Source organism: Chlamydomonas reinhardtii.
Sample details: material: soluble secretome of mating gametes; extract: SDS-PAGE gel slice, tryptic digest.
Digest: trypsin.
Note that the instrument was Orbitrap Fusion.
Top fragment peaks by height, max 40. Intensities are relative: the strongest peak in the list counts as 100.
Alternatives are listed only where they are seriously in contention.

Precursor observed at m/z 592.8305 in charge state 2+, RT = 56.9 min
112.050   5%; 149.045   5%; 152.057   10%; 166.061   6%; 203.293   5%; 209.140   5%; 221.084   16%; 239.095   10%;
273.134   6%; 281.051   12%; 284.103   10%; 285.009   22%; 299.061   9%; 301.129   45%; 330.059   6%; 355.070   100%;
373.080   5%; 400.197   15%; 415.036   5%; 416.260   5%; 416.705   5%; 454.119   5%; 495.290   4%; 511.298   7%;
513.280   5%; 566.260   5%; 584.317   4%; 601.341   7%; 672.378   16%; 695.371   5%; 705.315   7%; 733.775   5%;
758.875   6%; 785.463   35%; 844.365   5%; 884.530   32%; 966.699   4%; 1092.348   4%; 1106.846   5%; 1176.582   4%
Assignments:
416.26 → y(4)
601.34 → y(6)
672.38 → y(7)
785.46 → y(8)
884.53 → y(9)
511.30 → y(10)^2+
301.13 → b(2)
400.20 → b(3)
513.28 → b(4)
584.32 → b(5)
273.13 → a(2)
Best hit: YHVLAANLGAR
Conf.: almost certain, 99%
Mods: none; Molecular formula: C53H85N17O14; Monoisotopic mass: 1183.6462 Da; Share of listed intensity explained: 38%; Cleavages seen: 6 of 10; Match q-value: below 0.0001; Stretches of unproven order: A6-N7, L8-R11